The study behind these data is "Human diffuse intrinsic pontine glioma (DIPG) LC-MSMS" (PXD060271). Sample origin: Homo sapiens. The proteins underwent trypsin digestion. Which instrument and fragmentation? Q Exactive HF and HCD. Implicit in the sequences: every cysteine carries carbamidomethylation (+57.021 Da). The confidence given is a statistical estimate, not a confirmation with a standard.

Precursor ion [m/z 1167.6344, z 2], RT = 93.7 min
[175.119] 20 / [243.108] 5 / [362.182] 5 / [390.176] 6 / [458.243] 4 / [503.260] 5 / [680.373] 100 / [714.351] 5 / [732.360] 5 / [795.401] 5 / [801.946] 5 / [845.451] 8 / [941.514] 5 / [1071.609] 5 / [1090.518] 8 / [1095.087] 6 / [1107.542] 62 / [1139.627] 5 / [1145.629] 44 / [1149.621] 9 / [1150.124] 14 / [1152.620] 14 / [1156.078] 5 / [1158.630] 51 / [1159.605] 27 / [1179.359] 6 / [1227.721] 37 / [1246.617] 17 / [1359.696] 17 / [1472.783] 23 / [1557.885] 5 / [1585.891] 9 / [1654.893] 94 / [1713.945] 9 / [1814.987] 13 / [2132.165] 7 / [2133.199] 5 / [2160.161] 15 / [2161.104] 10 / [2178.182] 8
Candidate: GANFLTQILLRPGASDLTGSFR [90%]
PTMs: none; Calculated mass: 2333.2492 Da; Backbone bonds with an ion: 10 of 21; From protein: Dolichol-phosphate mannosyltransferase subunit 1 (DPM1, O60762); Protein positions: 167-188; Measured neutral mass: 2333.254 Da; Order not shown by the fragments: G1-N3, T6-Q7, P12-S15, L17-F21
Peak labels:
175.119 y1
680.373 y6
795.401 y7
1107.542 y11
801.946 y15++
243.108 b3
390.176 b4
503.260 b5
732.360 b7
845.451 b8
1071.609 b10
1227.721 b11
1654.893 b16
2160.161 b21
1090.518 y11-NH3
1246.617 y12-NH3
1359.696 y13-NH3
1472.783 y14-NH3
1585.891 y15-NH3
1713.945 y16-NH3
1814.987 y17-NH3
1095.087 y20-NH3++
714.351 b7-H2O
941.514 b9-NH3
362.182 a4
1158.630 p-H2O++